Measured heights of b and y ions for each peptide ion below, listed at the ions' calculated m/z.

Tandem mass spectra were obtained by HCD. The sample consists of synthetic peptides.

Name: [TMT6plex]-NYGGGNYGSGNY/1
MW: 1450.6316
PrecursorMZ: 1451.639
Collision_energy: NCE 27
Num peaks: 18
344.2131 32 b1
497.1991 4 y5
507.2765 44 b2
564.2979 35 b3
621.3194 26 b4
660.2624 6 y6
678.3409 24 b5
774.3053 2 y7
792.3838 84 b6
831.3268 2 y8
888.3483 3 y9
945.3697 10 y10
955.4471 100 b7
1012.4686 57 b8
1099.5006 66 b9
1108.4330 25 y11
1156.5221 34 b10
1270.5649 93 b11

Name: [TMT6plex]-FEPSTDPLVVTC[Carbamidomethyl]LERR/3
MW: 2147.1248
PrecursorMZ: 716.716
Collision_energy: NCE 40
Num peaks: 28
166.1137 17 y2^2
175.1190 50 y1
331.2201 12 y2
367.1923 2 y5^2
377.2386 21 b1
417.7162 3 y6^2
467.2504 4 y7^2
506.2812 66 b2
516.7845 6 y8^2
573.3266 5 y9^2
603.3340 3 b3
621.8530 81 y10^2
690.3660 11 b4
733.3774 4 y5
773.4063 9 y13^2
791.4137 7 b5
821.9327 9 y14^2
834.4250 12 y6
886.4540 2 y15^2
906.4406 100 b6
933.4935 6 y7
987.5139 3 b15^2
1003.4934 3 b7
1032.5619 4 y8
1116.5775 12 b8
1215.6459 3 b9
1242.6987 5 y10
1817.9193 1 b14

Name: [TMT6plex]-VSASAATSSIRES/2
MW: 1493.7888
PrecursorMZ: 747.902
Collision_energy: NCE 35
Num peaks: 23
106.0499 1 y1
235.0925 2 y2
329.2386 100 b1
391.1936 10 y3
416.2707 43 b2
504.2776 7 y4
574.3398 25 b4
591.3097 6 y5
630.8591 56 b11^2
645.3769 31 b5
678.3417 10 y6
695.3804 36 b12^2
716.4140 43 b6
779.3893 11 y7
817.4617 18 b7
850.4265 13 y8
904.4937 10 b8
921.4636 12 y9
991.5258 15 b9
1008.4956 20 y10
1079.5327 18 y11
1104.6099 5 b10
1166.5648 58 y12

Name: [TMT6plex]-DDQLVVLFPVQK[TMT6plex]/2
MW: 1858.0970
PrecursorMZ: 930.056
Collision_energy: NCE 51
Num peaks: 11
345.1971 21 b1
376.2757 12 y1
460.2241 100 b2
504.3343 11 y2
588.2827 88 b3
603.4027 4 y3
700.4555 6 y4
701.3668 63 b4
800.4351 35 b5
899.5035 9 b6
1012.5876 1 b7

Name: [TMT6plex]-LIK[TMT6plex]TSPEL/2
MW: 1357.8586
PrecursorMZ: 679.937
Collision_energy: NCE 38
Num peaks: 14
261.1445 3 y2
343.2543 62 b1
358.1973 34 y3
445.2293 6 y4
456.3383 35 b2
457.8256 42 b4^2
501.3416 100 b5^2
549.8680 3 b6^2
614.3893 72 b7^2
813.5963 8 b3
903.5349 19 y6
914.6439 8 b4
1001.6760 11 b5
1016.6190 21 y7

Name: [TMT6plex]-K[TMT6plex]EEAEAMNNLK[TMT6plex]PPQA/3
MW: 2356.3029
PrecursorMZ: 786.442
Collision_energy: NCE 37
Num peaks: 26
218.1135 8 y2
294.2177 4 b1^2
315.1663 51 y3
358.7390 12 b2^2
412.2191 100 y4
423.2603 24 b3^2
458.7788 13 b4^2
523.3001 71 b5^2
558.8187 51 b6^2
587.4281 10 b1
624.3389 20 b7^2
681.3604 25 b8^2
716.4707 6 b2
738.3818 24 b9^2
769.4769 14 y5
794.9239 5 b10^2
845.5133 7 b3
882.5610 2 y6
916.5504 5 b4
973.5529 7 b11^2
1045.5930 12 b5
1116.6301 8 b6
1247.6707 3 b7
1361.7135 3 b8
1475.7565 4 b9
1588.8405 3 b10

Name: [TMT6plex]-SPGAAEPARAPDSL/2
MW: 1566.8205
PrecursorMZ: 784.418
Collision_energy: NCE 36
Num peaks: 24
219.1339 3 y2
317.2022 100 b1
431.2137 14 y4
471.2765 5 b3
502.2508 6 y5
533.7958 28 b9^2
542.3136 11 b4
569.3143 8 b10^2
613.3507 11 b5
617.8407 1 b11^2
626.3200 6 y13^2
658.3519 2 y6
675.3542 77 b12^2
718.8702 5 b13^2
729.3890 1 y7
742.3933 39 b6
826.4418 34 y8
839.4460 1 b7
910.4832 3 b8
955.4843 4 y9
1026.5215 5 y10
1097.5586 3 y11
1154.5801 5 y12
1251.6328 39 y13

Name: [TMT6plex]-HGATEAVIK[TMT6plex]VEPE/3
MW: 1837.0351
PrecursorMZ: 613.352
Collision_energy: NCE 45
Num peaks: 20
148.0604 10 y1
184.1182 5 b1^2
212.6289 10 b2^2
245.1132 100 y2
248.1475 12 b3^2
298.6713 17 b4^2
363.1926 42 b5^2
367.2291 24 b1
398.7112 29 b6^2
424.2506 22 b2
495.2877 38 b3
596.3354 16 b4
683.4164 19 b9^2
725.3780 32 b5
732.9506 3 b10^2
796.4151 38 b6
830.4821 4 y5
895.4835 14 b7
943.5662 2 y6
1008.5676 5 b8

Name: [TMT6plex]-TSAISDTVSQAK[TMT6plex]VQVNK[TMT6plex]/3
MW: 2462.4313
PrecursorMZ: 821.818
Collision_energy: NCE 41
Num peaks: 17
331.2179 56 b1
376.2757 58 y1
418.2499 77 b2
489.2870 100 b3
490.3187 26 y2
589.3871 17 y3
602.3711 49 b4
689.4031 18 b5
717.4457 15 y4
804.4301 82 b6
816.5141 19 y5
824.4695 5 b12^2
905.4777 31 b7
1004.5461 10 b8
1091.5781 8 b9
1219.6367 5 b10
1290.6738 6 b11

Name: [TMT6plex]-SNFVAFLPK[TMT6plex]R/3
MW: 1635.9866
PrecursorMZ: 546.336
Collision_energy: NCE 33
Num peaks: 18
175.1190 100 y1
315.2184 69 y3^2
317.2022 23 b1
371.7605 28 y4^2
431.2452 38 b2
445.2947 27 y5^2
480.8132 27 y6^2
530.3475 23 y7^2
578.3136 86 b3
629.4296 41 y3
660.9031 33 y9^2
677.3820 39 b4
731.9448 58 b9^2
748.4191 98 b5
889.5821 11 y5
895.4875 64 b6
960.6192 17 y6
1008.5716 16 b7

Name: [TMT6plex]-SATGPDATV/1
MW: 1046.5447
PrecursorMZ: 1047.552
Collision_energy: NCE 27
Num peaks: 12
317.2022 9 b1
388.2393 22 b2
489.2870 37 b3
502.2508 4 y5
546.3085 29 b4
559.2722 4 y6
643.3613 1 b5
660.3199 5 y7
731.3570 4 y8
758.3882 100 b6
829.4253 37 b7
930.4730 37 b8